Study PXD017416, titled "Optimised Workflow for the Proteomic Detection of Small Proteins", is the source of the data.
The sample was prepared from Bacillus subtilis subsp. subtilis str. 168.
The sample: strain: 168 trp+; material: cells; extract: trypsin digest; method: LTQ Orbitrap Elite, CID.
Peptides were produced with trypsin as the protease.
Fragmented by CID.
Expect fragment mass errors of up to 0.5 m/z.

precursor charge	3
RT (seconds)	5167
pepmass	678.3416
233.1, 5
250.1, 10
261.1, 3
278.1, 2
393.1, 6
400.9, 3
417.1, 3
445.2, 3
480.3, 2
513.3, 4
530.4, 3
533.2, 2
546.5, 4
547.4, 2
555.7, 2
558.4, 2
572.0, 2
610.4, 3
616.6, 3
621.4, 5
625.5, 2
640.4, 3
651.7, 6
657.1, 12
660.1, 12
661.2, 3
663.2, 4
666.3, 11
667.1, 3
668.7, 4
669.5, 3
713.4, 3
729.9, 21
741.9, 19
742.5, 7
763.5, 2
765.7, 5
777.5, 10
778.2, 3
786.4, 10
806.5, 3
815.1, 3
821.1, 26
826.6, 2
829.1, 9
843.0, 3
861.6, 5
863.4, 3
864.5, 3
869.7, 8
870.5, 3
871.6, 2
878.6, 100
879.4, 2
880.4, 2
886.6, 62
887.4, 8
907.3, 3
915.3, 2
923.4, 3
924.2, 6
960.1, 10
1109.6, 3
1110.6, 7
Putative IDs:
1) [Carbamidomethyl]-GYDSAGIAVANEQGIHVFK [75%]
Precursor neutral mass: 2032.003 Da
Marked peaks: 250.1 is a2 | 278.1 is b2 | 393.1 is b3 | 480.3 is b4 | 530.4 is y4 | 533.2 is b5-H2O | 572.0 is y10²⁺ | 621.4 is y11²⁺ | 657.1 is y12²⁺ | 713.4 is y13²⁺ | 741.9 is y14²⁺ | 777.5 is y15²⁺ | 821.1 is y16²⁺ or b16²⁺ | 869.7 is y17-H2O²⁺ | 878.6 is y17²⁺ | 960.1 is y18²⁺